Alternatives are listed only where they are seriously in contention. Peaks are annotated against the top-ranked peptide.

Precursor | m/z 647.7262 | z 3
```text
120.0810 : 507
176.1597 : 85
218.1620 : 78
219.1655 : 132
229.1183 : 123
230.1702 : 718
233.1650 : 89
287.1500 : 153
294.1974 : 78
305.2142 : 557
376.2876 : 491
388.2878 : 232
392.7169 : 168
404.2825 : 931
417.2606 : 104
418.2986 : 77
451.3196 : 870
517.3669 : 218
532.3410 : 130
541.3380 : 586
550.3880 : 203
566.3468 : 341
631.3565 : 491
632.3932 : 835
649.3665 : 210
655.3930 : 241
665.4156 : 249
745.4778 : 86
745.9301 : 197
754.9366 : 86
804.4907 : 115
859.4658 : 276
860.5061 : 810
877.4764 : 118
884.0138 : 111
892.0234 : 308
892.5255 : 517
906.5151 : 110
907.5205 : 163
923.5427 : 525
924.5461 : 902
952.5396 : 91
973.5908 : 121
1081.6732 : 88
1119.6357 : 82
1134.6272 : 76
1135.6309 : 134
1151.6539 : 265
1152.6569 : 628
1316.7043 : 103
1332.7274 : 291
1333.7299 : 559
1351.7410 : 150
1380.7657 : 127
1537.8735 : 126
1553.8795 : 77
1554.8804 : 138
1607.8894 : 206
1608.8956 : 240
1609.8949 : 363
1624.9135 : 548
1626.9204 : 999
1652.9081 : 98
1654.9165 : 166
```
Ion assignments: 451.3196 [y1 +K[TMTpro]] | 566.3468 [y2 +D] | 665.4156 [y3 +V] | 1081.6732 [y6 +LFR] | 541.3380 [y6^2+] | 655.3930 [y8^2+ +LD] | 404.2825 [b1 +[TMTpro]-V] | 517.3669 [b2 +L] | 632.3932 [b3 +D] | 745.4778 [b4 +L] | 860.5061 [b5 +D] | 973.5908 [b6 +L] | 745.9301 [b10^2+] | 804.4907 [y4-NH3] | 376.2876 [a1] | 417.2606 [int(LFR)] | 120.0810 [immonium F] | 305.2142 [intact tag]
Leading candidate: [TMTpro]-VLDLDLFRVDK[TMTpro] [99%]
Formula: C77[13C]14H151N17[15N]4O24 | Calculated monoisotopic mass: 1940.1592 Da | Error: -1.2 ppm | Cleavages seen: 9 of 10 | Species: Rattus norvegicus | Neutral mass: 1940.157 Da | Order taken from the database: F7-R8

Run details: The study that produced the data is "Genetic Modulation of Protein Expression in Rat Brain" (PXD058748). The sample was prepared from Rattus norvegicus. Conditions of this sample: material: whole brain. The proteins underwent trypsin digestion. Fragmentation was carried out by HCD, with Orbitrap Fusion as the instrument.